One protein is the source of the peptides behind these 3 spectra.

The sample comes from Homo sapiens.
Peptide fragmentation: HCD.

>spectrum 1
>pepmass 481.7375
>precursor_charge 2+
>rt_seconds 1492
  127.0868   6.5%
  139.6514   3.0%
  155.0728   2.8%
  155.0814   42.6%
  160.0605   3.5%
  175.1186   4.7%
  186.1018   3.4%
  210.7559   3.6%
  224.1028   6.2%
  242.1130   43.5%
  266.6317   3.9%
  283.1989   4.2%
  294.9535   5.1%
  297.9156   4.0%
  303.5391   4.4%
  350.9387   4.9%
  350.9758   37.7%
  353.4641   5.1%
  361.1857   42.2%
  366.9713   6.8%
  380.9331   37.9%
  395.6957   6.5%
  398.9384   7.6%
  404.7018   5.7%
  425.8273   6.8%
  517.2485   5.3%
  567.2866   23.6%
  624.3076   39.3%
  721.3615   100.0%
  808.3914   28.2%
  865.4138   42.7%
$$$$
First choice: PGSPGSYAAR (99%)
Matched peaks: 721.3615 [y7] | 242.1130 [b3] | 865.4138 [y9] | 155.0814 [b2] | 361.1857 [y7++] | 624.3076 [y6] | 808.3914 [y8] | 567.2866 [y5] | 395.6957 [y8-H2O++] | 127.0868 [a2] | 224.1028 [b3-H2O] | 404.7018 [y8++] | 175.1186 [y1]

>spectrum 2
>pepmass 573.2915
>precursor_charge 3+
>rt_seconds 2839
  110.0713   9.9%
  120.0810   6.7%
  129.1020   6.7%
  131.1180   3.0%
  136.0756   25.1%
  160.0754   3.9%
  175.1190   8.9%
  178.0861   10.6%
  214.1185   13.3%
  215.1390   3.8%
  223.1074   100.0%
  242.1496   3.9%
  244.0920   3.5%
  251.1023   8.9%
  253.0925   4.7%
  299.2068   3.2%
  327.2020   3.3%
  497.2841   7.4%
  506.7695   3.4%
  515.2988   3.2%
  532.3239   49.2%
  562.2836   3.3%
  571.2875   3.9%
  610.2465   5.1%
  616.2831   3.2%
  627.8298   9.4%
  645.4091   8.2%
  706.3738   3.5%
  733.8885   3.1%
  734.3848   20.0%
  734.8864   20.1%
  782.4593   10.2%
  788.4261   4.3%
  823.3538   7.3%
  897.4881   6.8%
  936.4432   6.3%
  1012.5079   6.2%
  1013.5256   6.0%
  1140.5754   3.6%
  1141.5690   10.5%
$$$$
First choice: SYGGVIQ(+0.98)DDHIPFLR (99%)
Matched peaks: 223.1074 [a2] | 532.3239 [y4] | 136.0756 [imm(Y)] | 734.8864 [y13++ isotope] | 734.3848 [y13++] | 214.1185 [int. GGV] | 1141.5690 [y9] | 782.4593 [y6] | 110.0713 [imm(H)] | 627.8298 [y10++] | 175.1190 [y1] | 251.1023 [b2] | 645.4091 [y5] | 897.4881 [y7] | 120.0810 [imm(F)] | 1012.5079 [y8] | 253.0925 [int. DH] | 571.2875 [y9++] | 506.7695 [y8++] | 327.2020 [int. GGVI] | 562.2836 [y9-H2O++] | 515.2988 [y4-NH3]

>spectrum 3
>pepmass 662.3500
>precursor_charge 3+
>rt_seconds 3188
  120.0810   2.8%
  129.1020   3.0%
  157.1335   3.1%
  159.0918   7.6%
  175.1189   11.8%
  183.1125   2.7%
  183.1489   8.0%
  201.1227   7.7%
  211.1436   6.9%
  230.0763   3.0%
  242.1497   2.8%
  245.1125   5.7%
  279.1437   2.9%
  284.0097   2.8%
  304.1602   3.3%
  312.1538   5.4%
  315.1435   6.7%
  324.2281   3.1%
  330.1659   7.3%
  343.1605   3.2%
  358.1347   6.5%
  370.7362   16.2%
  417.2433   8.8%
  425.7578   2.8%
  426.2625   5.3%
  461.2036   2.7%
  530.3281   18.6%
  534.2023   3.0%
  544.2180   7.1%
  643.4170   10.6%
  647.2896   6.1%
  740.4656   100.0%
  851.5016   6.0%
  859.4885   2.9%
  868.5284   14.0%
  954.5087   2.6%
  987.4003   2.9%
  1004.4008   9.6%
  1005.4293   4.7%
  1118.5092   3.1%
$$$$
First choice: ISEMWQNDLQPLLIER (90%)
Matched peaks: 740.4656 [y6] | 530.3281 [y4] | 370.7362 [y6++] | 868.5284 [y7] | 175.1189 [y1] | 643.4170 [y5] | 1004.4008 [b8] | 417.2433 [y3] | 183.1489 [int. PL-CO] | 201.1227 [b2] | 159.0918 [imm(W)] | 330.1659 [b3] | 544.2180 [int. WQND] | 211.1436 [int. PL] | 315.1435 [int. WQ] | 358.1347 [int. QND] | 647.2896 [b5] | 851.5016 [y7-NH3] | 312.1538 [b3-H2O] | 304.1602 [y2] | 343.1605 [int. NDL] | 324.2281 [int. PLL] | 230.0763 [int. ND] | 534.2023 [int. SEMW] | 987.4003 [b8-NH3] | 242.1497 [int. LQ] | 425.7578 [y7-H2O++] | 461.2036 [b4] | 183.1125 [b2-H2O]

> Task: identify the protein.
Glutaminyl-peptide cyclotransferase (QPCT, Q16769).

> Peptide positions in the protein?
ISEMWQNDLQPLLIER (62-77), PGSPGSYAAR (79-88), SYGGVIQDDHIPFLR (298-312).

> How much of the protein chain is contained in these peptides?
Residue count: 41 covered of 361 total (11%).